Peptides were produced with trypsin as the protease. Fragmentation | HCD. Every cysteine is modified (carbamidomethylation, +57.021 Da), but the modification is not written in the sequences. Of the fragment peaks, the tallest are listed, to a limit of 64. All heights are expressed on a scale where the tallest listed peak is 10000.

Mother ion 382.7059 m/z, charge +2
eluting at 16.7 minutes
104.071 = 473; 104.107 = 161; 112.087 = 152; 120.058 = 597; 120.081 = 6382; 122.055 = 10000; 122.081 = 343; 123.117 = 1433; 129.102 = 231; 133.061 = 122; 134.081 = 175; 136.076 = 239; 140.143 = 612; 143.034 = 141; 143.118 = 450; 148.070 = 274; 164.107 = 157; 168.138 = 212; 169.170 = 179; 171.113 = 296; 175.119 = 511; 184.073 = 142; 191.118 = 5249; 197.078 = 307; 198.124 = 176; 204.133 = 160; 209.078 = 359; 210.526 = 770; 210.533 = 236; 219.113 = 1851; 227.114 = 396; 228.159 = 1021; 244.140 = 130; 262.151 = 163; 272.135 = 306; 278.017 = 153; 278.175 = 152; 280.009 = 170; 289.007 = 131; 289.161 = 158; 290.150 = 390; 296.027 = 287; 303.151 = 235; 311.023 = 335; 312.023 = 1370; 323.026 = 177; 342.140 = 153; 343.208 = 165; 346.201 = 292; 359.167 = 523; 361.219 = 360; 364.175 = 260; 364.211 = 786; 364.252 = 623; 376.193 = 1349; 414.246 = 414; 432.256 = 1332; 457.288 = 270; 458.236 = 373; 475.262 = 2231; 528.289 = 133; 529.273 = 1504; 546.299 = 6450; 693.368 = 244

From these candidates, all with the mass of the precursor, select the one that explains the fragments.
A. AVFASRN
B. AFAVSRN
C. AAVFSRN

Best fit: B
Number of matched b and y ions: 5 for A, 8 for B and 4 for C.

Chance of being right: 0.99
Peak assignments:
112.087,imm R-17
120.081,imm F
133.061,y1
143.118,int. AV-28
171.113,int. AV
191.118,a2
219.113,b2
244.140,int. SR
289.161,y2
290.150,b3
343.208,int. VSR
359.167,y3-17
376.193,y3
414.246,int. AVSR
458.236,b5-18
475.262,y4
528.289,y5-18
529.273,y5-17
546.299,y5
693.368,y6